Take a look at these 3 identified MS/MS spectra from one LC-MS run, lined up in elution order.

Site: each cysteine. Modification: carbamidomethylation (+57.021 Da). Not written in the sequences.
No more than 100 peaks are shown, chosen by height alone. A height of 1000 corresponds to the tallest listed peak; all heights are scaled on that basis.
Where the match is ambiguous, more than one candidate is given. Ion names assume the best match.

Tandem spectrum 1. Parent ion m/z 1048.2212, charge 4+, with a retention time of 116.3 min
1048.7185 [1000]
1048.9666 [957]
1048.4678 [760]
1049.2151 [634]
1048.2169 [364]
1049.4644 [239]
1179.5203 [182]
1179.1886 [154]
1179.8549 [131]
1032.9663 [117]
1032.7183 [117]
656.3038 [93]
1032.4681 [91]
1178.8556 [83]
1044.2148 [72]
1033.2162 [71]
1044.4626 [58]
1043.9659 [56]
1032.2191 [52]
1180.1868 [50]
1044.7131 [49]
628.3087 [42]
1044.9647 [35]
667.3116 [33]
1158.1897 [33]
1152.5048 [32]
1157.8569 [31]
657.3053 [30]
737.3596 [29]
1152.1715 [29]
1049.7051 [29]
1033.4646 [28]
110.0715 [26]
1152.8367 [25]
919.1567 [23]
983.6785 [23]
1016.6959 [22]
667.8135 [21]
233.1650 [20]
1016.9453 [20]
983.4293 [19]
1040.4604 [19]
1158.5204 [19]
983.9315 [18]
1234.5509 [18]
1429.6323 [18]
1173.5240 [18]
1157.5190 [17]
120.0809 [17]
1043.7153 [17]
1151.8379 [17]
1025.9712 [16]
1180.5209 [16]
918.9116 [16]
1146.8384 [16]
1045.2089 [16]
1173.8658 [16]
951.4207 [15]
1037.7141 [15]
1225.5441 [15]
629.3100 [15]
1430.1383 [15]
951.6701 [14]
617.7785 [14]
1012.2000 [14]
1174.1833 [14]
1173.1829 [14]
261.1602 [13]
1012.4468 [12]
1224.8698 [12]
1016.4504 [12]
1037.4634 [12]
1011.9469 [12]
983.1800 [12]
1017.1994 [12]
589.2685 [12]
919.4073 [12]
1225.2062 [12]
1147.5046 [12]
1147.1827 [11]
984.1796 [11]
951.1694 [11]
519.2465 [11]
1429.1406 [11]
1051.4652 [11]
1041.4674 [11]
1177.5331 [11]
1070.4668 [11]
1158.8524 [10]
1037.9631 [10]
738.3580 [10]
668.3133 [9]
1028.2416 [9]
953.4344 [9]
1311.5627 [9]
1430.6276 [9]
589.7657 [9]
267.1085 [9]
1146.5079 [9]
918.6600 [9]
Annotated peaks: 737.3596 = y6 | 953.4344 = y8 +TD | 1040.4604 = y9 +S | 1177.5331 = y10 +H | 589.2685 = y10^2 | 1234.5509 = y11 +G | 617.7785 = y11^2 | 667.3116 = y12^2 +V | 1070.4668 = y19^2 | 1146.5079 = y32^3 | 1178.8556 = y33^3 +P | 983.1800 = y36^4 +EEH | 261.1602 = b2 +FL | 519.2465 = b4 +EE | 656.3038 = b5 +H | 1025.9712 = b19^2 | 1429.1406 = b26^2 | 1151.8379 = b32^3 | 233.1650 = a2 | 628.3087 = a5 | 1032.2191 = prec-64^4 | 1043.7153 = prec-18^4 | 1043.9659 = prec-17^4 | 1048.2169 = prec^4 | 110.0715 = immonium H | 120.0809 = immonium F | 589.7657 = y10^2 isotope | 629.3100 = a5 isotope | 657.3053 = b5 isotope | 667.8135 = y12^2 isotope | 668.3133 = y12^2 2nd isotope | 738.3580 = y6 isotope | 983.4293 = y36^4 isotope | 983.6785 = y36^4 2nd isotope | 983.9315 = y36^4 3rd isotope | 1032.4681 = prec-64^4 isotope | 1032.7183 = prec-64^4 2nd isotope | 1032.9663 = prec-64^4 3rd isotope | 1041.4674 = y9 isotope | 1044.2148 = prec-17^4 isotope | 1044.4626 = prec-17^4 2nd isotope | 1044.7131 = prec-17^4 3rd isotope | 1048.4678 = prec^4 isotope | 1048.7185 = prec^4 2nd isotope | 1048.9666 = prec^4 3rd isotope | 1146.8384 = y32^3 isotope | 1147.1827 = y32^3 2nd isotope | 1152.1715 = b32^3 isotope | 1152.5048 = b32^3 2nd isotope | 1152.8367 = b32^3 3rd isotope | 1179.1886 = y33^3 isotope | 1179.5203 = y33^3 2nd isotope | 1179.8549 = y33^3 3rd isotope | 1429.6323 = b26^2 isotope | 1430.1383 = b26^2 2nd isotope | 1430.6276 = b26^2 3rd isotope
Peptide call: FLEEHPGGEEVLREQAGGDATENFEDVGHSTDAREM[+15.9949]SK (high)

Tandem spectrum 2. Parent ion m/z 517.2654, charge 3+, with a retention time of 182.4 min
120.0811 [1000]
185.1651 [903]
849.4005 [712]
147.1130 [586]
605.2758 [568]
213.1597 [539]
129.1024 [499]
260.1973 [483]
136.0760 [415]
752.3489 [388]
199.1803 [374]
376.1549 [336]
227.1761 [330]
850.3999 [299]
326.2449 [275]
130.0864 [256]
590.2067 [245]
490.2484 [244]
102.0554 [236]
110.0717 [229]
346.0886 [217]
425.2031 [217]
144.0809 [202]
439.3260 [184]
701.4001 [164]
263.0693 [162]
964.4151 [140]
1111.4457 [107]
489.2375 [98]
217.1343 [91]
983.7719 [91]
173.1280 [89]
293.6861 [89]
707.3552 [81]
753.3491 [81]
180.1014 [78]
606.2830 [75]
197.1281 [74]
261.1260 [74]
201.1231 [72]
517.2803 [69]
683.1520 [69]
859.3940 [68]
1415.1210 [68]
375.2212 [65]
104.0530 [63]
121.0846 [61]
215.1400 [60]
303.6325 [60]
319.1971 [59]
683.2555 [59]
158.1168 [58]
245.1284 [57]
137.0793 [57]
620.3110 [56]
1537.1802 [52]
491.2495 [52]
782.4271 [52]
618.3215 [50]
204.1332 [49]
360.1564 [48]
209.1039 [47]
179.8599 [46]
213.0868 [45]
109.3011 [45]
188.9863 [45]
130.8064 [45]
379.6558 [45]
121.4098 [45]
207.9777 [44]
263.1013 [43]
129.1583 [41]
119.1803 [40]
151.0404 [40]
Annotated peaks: 147.1130 = y1 +K | 260.1973 = y2 +L | 375.2212 = y3 +D | 490.2484 = y4 +D | 605.2758 = y5 +D | 752.3489 = y6 +F | 849.4005 = y7 +P | 425.2031 = y7^2 | 964.4151 = y8 +D | 1111.4457 = y9 +M[+15.9949] | 213.1597 = b2 +VI | 326.2449 = b3 +I | 439.3260 = b4 +L | 701.4001 = b6 +M[+15.9949]D | 129.1024 = y1-18 | 130.0864 = y1-17 | 185.1651 = a2 | 199.1803 = int II-28 | 213.0868 = int DP | 217.1343 = int PF-28 | 227.1761 = int II | 245.1284 = int PF | 261.1260 = int LM[+15.9949] | 263.0693 = int M[+15.9949]D | 263.1013 = int FD | 346.0886 = int DDD | 360.1564 = int DPF | 376.1549 = int LM[+15.9949]D | 489.2375 = int ILM[+15.9949]D | 590.2067 = int PFDDD | 104.0530 = immonium M | 120.0811 = immonium F | 121.0846 = immonium F isotope | 491.2495 = y4 isotope | 606.2830 = y5 isotope | 753.3491 = y6 isotope | 850.3999 = y7 isotope
Peptide call: VIILM[+15.9949]DPFDDDLK (very high)

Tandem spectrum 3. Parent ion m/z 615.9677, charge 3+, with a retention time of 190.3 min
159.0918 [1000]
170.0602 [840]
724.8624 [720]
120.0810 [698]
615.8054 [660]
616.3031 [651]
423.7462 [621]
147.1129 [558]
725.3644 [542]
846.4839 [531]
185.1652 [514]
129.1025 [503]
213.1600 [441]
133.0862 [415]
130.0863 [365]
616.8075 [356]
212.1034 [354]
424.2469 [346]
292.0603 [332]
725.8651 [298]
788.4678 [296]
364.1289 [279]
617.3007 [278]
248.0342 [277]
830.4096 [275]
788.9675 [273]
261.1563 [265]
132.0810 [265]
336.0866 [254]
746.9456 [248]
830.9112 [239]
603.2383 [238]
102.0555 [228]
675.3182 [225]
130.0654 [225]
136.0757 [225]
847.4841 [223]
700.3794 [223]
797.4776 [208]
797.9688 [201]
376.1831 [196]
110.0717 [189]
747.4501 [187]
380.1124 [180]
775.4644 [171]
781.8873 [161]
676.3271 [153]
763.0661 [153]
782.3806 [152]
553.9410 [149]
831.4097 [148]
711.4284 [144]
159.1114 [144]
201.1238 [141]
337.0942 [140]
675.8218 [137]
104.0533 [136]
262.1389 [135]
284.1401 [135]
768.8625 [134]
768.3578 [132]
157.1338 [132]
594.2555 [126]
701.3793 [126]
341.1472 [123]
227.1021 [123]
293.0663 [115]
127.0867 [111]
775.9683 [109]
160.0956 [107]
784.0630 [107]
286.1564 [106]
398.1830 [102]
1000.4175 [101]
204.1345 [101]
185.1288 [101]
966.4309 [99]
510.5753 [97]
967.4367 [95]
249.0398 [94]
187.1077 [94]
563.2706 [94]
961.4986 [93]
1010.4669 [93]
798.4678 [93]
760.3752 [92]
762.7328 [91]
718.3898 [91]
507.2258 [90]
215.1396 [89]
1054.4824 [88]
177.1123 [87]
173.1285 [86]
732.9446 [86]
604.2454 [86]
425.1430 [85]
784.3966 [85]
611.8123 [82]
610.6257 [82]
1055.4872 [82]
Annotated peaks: 147.1129 = y1 +K | 262.1389 = y2 +D | 846.4839 = y7 | 423.7462 = y7^2 | 961.4986 = y8 +D | 611.8123 = y10^2 +NF | 724.8624 = y12^2 +PE | 781.8873 = y13^2 +N | 830.4096 = y14^2 +P | 553.9410 = y14^3 | 284.1401 = b2 +WP | 398.1830 = b3 +N | 1000.4175 = b8 | 129.1025 = y1-18 | 130.0863 = y1-17 | 341.1472 = int NPE | 603.2383 = int PENFD | 700.3794 = int PARFLD | 102.0555 = immonium E | 120.0810 = immonium F | 159.0918 = immonium W | 160.0956 = immonium W isotope | 424.2469 = y7^2 isotope | 604.2454 = int PENFD isotope | 701.3793 = int PARFLD isotope | 725.3644 = y12^2 isotope | 725.8651 = y12^2 2nd isotope | 830.9112 = y14^2 isotope | 831.4097 = y14^2 2nd isotope | 847.4841 = y7 isotope
Peptide call: WPNPENFDPARFLDK (very high)

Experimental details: Sample origin: Homo sapiens. The digesting enzyme was trypsin. Fragment ions were generated by HCD.